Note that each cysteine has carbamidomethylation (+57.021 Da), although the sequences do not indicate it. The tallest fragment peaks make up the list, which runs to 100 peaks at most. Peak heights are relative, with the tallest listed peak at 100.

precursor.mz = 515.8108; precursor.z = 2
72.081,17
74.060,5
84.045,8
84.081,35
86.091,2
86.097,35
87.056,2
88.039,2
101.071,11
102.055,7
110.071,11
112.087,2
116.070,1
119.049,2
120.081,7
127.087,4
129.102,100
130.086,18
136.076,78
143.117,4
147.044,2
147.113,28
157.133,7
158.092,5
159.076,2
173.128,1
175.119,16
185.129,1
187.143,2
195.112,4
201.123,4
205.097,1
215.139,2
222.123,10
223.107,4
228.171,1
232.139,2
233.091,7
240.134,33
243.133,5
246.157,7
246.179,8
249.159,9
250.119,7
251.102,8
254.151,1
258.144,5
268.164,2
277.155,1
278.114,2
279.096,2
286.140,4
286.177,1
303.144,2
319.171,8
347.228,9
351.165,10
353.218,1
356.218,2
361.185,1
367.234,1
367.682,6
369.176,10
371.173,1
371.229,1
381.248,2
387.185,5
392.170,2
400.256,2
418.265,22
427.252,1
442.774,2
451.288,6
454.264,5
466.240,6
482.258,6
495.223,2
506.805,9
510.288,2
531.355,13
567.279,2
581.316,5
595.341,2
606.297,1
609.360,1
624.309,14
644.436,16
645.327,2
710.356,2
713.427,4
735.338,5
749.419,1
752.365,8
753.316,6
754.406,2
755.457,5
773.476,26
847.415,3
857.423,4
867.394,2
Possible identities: {"EKELIATVK": "high, 99%"}
Mods: none
Elemental formula: C46H83N11O15
Error: +0.0 ppm
Matched intensity: 54%
Bonds covered: 7 of 8
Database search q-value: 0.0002
Source protein: Band 7 domain-containing protein (DPMN_008457, A0A9D4RZP2)
Taxon: Dreissena polymorpha
Precursor neutral mass: 1029.607 Da
Stretches of unproven order: none
Annotation: y1 = 147.113, y2 = 246.179, y3 = 347.228, y4 = 418.265, y6 = 644.436, y7 = 773.476, y8²⁺ = 451.288, b2 = 258.144, b3 = 387.185, y1-H2O = 129.102, y1-NH3 = 130.086, y2-H2O = 228.171, y4-H2O = 400.256, y4-NH3²⁺ = 201.123, y8-NH3²⁺ = 442.774, b2-H2O = 240.134, b3-H2O = 369.176, b4-H2O = 482.258, b5-H2O = 595.341, a1 = 102.055, parent-H2O²⁺ = 506.805, int IAT-H2O = 268.164, int IAT = 286.177, int KEL-H2O = 353.218, int ELI = 356.218, int KEL = 371.229, int ELIA = 427.252, V immonium = 72.081, T immonium = 74.060, E-H2O immonium = 84.045, K-NH3 immonium = 84.081, L/I immonium = 86.097

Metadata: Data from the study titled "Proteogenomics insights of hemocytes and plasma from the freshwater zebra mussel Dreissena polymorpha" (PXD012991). This one is from Dreissena polymorpha. The peptides come from proteins digested with trypsin. Recorded on Q Exactive.